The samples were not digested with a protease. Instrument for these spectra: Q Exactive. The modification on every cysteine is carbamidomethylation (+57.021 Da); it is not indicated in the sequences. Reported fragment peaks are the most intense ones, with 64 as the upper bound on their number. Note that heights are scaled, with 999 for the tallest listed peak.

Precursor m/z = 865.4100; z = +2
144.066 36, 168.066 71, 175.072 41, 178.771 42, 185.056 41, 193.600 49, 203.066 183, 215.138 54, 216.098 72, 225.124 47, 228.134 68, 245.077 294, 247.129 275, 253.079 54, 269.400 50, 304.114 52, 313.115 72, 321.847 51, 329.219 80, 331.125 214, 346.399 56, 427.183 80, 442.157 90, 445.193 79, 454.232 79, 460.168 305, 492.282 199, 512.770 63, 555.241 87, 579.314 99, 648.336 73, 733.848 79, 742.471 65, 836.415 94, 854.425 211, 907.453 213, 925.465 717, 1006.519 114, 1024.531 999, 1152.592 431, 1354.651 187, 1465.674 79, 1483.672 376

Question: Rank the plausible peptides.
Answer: KTVYSSSTAVQSDEID
Confidence: 0.99
Close rivals: -

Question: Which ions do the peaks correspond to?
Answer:
- 247.129: y2+
- 329.219: b3+
- 492.282: b4+
- 579.314: b5+
- 854.425: b8+
- 925.465: b9+
- 1024.531: b10+
- 512.770: b10++
- 1152.592: b11+
- 1354.651: b13+
- 648.336: b6-H2O+
- 836.415: b8-H2O+
- 907.453: b9-H2O+
- 454.232: b9-H2O++
- 1006.519: b10-H2O+
- 1465.674: b14-H2O+
- 175.072: internal SS
- 185.056: internal SD-H2O
- 203.066: internal SD
- 216.098: internal QS
- 228.134: internal VQ
- 245.077: internal DE
- 313.115: internal QSD-H2O
- 331.125: internal QSD
- 445.193: internal SDEI
- 460.168: internal QSDE

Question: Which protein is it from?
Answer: Dual E2 ubiquitin-conjugating enzyme/E3 ubiquitin-protein ligase BIRC6 (Birc6, O88738, Mus musculus), residues 1523 to 1538.

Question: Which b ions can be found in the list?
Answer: b3, b4, b5, b8, b9, b10, b11 and b13.

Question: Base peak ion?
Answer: The m/z 1024.531 peak is b10+, meaning the first 10 residues (KTVYSSSTAV), charge 1+.

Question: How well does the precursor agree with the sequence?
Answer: Theoretical m/z 865.4100; mass error 0.0 ppm.